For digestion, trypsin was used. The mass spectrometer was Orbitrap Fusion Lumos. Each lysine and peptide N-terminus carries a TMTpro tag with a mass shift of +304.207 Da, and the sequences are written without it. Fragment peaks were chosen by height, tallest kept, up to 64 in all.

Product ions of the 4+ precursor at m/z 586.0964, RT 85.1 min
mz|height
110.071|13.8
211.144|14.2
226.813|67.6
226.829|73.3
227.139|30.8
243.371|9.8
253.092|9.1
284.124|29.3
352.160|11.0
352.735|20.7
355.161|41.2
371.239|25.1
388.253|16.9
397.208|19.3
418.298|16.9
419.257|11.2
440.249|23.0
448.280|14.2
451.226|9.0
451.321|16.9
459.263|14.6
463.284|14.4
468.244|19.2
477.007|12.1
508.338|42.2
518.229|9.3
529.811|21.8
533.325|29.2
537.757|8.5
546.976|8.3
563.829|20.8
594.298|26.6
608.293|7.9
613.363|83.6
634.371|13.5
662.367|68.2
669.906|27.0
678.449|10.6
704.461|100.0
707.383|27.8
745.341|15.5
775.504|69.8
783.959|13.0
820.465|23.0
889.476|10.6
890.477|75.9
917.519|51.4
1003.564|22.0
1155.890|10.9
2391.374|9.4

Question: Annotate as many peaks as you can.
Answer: imm(H) at 110.07; internal-VDH at 352.16; y4 2+ at 388.25; b1 at 418.30; y1 at 451.32; b2 at 533.33; y7 2+ at 563.83; y8 2+ at 613.36; a3 at 634.37; b3 at 662.37; y9 2+ at 669.91; y3 at 678.45; y4 at 775.50; y11 2+ at 783.96; b5 at 890.48; b6 at 1003.56

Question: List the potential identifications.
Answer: LDELDLIVVDHPQVK
P(correct): 0.99

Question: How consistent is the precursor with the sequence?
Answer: Error +0.6 ppm vs. calculated m/z 586.0960.